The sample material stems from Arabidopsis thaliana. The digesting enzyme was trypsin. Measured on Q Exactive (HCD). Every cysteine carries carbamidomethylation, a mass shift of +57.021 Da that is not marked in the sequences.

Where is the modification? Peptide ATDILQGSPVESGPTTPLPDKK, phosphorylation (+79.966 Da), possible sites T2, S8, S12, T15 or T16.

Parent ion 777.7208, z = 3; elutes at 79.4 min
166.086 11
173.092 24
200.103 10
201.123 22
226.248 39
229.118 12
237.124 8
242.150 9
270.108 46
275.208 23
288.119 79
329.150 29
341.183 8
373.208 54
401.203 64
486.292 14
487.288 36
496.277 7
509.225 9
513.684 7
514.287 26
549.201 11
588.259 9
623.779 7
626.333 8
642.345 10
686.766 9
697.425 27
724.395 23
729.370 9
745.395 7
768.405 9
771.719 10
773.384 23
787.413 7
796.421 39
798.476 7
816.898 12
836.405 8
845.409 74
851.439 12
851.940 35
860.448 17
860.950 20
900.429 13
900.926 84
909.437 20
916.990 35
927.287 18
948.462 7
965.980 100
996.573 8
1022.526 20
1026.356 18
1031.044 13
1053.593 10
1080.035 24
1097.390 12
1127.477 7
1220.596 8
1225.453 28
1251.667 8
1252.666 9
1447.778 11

A fit to y9 at 996.573 and y10 at 1053.593 is obtained with S12 and not with T15. Compatible with y14++ at 773.384 and y11 at 1220.596: S12. Not compatible: S8. A fit to y7 at 798.476, y9 at 996.573 and y10 at 1053.593 is obtained with S12 and not with T16. ATDILQGSPVES[Phospho]GPTTPLPDKK, with S12 as the site.

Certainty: 99%
Fragment assignments:
173.092	b2
201.123	int(DI-CO)
229.118	int(DI)
242.150	int(LQ)
270.108	b3-H2O
275.208	y2
288.119	b3
341.183	int(PDK)
373.208	y3-NH3
401.203	b4
486.292	a5
487.288	y4
496.277	b5-H2O
514.287	b5
626.333	y12-H3PO4++
642.345	b6
697.425	y6
724.395	y14-H3PO4++
771.719	parent-H2O+++
773.384	y14++
796.421	y16-H3PO4++
798.476	y7
816.898	y15++
836.405	y16-H2O++
845.409	y16++
860.448	y17-H3PO4++
860.950	y17-H3PO4++ isotope
900.429	y17-H2O++
900.926	y17-NH3++
909.437	y17++
916.990	y18-H3PO4++
965.980	y18++
996.573	y9
1022.526	y19++
1031.044	y20-H3PO4++
1053.593	y10
1080.035	y20++
1220.596	y11
1251.667	y12-H3PO4
1252.666	y12-H3PO4 isotope
1447.778	y14-H3PO4